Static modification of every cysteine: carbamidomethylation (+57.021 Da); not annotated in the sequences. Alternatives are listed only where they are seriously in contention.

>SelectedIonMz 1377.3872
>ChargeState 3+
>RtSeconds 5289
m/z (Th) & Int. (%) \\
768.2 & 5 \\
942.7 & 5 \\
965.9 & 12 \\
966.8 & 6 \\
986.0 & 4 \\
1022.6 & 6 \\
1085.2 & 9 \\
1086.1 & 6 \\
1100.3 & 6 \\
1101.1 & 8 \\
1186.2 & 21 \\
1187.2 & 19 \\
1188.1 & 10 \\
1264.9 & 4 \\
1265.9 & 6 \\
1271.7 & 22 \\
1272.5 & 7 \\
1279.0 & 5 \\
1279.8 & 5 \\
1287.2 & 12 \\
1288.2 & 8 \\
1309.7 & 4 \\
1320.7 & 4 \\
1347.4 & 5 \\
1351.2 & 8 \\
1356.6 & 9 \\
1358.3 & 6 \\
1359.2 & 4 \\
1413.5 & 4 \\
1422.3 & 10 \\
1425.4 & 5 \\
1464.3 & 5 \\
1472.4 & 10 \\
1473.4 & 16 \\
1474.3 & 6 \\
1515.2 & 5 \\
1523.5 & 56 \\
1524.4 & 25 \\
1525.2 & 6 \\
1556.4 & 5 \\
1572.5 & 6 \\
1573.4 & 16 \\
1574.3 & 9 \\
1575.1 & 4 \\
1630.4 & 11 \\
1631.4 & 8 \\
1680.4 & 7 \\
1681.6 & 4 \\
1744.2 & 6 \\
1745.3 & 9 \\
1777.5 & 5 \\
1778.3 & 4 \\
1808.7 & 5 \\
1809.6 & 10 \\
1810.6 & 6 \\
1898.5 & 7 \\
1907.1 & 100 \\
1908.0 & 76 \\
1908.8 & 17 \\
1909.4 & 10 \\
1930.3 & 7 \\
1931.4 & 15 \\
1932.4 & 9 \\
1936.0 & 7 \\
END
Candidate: M[Oxidation]GIPVEEVDVPVVGGHAGITILPLFSQATPAANLSEEDLK
Est. probability: 90%
Could also be: -
Calculated monoisotopic mass: 4129.1293 Da | Precursor mass error: +2.5 ppm | Matched intensity: 50% | Cleavages seen: 12 of 39 | Measured neutral mass: 4129.140 Da | Stretches of unproven order: M1-I3, P4-V5, E7-V8, P11-L22, P23-F25, S26-Q27, P30-D38, L39-K40
Fragment annotation: {"965.9": "y18(2+)", "986.0": "b9", "1085.2": "b10", "1086.1": "b10 iso1", "1100.3": "b22(2+)", "1186.2": "y11", "1187.2": "y11 iso1", "1271.7": "y37(3+)", "1279.0": "b25(2+)", "1287.2": "y12", "1288.2": "y12 iso1", "1358.3": "y13", "1359.2": "y13 iso1", "1422.3": "b28(2+)", "1472.4": "b29(2+)", "1523.5": "y30(2+)", "1572.5": "y31(2+)", "1573.4": "y15", "1574.3": "y15 iso1", "1630.4": "y32(2+)", "1744.2": "y34(2+)", "1808.7": "y35(2+)", "1907.1": "y37(2+)", "1936.0": "b38(2+)"}

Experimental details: The proteins were cleaved with trypsin. Fragmentation: CID. Fragment masses are of low resolution, good to about 0.5 m/z.